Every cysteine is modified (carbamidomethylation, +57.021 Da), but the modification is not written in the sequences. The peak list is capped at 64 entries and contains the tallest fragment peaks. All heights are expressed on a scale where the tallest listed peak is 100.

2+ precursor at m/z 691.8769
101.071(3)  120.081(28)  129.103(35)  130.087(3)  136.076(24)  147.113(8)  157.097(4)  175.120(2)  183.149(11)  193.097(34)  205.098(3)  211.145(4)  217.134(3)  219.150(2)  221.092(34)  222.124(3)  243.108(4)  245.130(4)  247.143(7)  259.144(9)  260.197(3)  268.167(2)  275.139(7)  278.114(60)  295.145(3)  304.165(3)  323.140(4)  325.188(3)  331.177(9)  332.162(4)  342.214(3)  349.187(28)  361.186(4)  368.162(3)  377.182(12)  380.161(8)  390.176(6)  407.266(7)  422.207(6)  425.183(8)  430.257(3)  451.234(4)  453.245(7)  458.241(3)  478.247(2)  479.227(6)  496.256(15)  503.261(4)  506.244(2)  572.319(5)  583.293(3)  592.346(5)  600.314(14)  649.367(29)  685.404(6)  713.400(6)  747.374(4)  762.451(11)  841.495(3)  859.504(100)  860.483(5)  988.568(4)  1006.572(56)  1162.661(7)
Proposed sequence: GYGVFPIGGQFLK, 99%
Mods: none | Formula: C68H99N15O16 | Calculated monoisotopic mass: 1381.7394 Da | Precursor error: -0.1 ppm | Backbone bonds with an ion: 10 of 12 | Protein match: Probable malate:quinone oxidoreductase (mqo, A0A4Y4B1B1) | Location: 258-270 | Measured neutral mass: 1381.739 Da
What each peak is: 101.07 immonium Q | 120.08 immonium F | 129.10 y1-H2O | 130.09 y1-NH3 | 136.08 immonium Y | 147.11 y1 | 157.10 internal GV | 183.15 internal PI-CO | 193.10 a2 | 211.15 internal PI | 217.13 internal FP-CO | 219.15 internal VF-CO | 221.09 b2 | 243.11 internal GGQ | 245.13 internal FP | 247.14 internal VF | 260.20 y2 | 268.17 internal PIG | 278.11 b3 | 304.17 internal GVF | 325.19 y6++ | 349.19 a4 | 377.18 b4 | 390.18 internal GGQF | 407.27 y3 | 430.26 y8++ | 453.25 internal PIGGQ | 506.24 b5-H2O | 592.35 y5 | 600.31 internal PIGGQF | 649.37 y6 | 762.45 y7 | 859.50 y8 | 1006.57 y9 | 1162.66 y11

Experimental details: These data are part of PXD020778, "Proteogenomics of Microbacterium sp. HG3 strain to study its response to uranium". The specimen is from Microbacterium sp. The sample: strain: HG3. Protease: trypsin. The instrument was Q Exactive HF.